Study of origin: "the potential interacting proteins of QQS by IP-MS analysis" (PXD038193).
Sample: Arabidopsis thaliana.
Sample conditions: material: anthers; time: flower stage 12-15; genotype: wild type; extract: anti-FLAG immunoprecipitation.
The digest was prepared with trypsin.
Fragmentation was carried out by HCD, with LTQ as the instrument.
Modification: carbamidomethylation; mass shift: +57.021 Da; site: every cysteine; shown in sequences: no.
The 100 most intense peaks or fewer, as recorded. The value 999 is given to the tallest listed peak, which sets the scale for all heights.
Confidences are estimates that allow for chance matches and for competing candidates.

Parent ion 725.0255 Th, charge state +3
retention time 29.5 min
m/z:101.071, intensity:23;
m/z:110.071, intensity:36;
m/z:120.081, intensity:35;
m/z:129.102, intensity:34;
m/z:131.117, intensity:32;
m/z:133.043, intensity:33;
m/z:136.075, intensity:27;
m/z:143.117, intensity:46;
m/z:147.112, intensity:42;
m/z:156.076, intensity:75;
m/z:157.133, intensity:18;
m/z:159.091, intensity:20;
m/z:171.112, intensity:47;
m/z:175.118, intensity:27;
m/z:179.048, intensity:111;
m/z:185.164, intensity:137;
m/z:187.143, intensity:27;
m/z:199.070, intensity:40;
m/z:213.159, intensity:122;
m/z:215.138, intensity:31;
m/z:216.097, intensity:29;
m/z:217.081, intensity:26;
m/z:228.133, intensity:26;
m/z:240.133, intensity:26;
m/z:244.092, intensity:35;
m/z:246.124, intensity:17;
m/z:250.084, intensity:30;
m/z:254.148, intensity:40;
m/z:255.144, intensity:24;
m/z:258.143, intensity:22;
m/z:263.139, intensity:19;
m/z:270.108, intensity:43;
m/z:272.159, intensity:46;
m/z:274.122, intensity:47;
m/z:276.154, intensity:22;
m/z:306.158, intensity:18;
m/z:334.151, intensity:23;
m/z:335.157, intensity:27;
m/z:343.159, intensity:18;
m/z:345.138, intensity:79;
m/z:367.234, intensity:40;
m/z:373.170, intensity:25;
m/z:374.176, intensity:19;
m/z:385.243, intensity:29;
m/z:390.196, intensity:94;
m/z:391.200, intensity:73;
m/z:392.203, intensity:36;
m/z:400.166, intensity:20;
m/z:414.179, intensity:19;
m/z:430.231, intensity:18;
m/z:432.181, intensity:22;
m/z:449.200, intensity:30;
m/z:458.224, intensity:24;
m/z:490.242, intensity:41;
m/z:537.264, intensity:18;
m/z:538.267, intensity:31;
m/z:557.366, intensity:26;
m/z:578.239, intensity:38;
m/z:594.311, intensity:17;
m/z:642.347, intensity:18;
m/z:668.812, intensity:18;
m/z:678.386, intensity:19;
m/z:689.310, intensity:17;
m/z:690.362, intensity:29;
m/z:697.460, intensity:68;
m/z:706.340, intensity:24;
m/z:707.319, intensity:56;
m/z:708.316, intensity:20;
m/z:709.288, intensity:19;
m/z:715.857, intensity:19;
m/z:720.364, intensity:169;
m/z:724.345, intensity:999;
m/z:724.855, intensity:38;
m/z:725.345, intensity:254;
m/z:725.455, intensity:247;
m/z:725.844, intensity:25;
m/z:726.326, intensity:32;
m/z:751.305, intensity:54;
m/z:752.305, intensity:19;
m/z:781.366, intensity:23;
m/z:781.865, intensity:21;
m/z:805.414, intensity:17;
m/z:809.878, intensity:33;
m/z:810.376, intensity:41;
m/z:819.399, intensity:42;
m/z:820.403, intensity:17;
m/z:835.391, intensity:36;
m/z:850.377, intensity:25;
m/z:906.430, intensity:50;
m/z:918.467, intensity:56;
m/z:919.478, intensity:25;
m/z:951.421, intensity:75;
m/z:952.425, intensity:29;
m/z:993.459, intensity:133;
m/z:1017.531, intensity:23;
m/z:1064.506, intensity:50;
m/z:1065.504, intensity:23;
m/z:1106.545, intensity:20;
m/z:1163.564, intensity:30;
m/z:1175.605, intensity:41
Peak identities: 156.076: y1 +H, 255.144: y2 +V, 642.347: y5 +HIH, 805.414: y6 +Y, 668.812: y11++, 781.366: y13++ +PQ, 809.878: y14++ +G, 213.159: b2 +IV, 185.164: a2, 101.071: imm. Q, 110.071: imm. H, 133.043: imm. C(cam), 136.075: imm. Y, 781.865: y13++ isotope, 810.376: y14++ isotope
Possible sequences:
1. IVINDGPQGCQSVYHIHVH	fairly high
Molecular formula: C95H145N29O28S | Error: +0.6 ppm | Matched intensity: 13% | Backbone bonds with an ion: 8 of 18 | From protein: Adenylylsulfatase HINT1 (HINT1, Q8GUN2) | Protein positions: 117-135 | Species: Arabidopsis thaliana | Peptide ends: one end was not made by the enzyme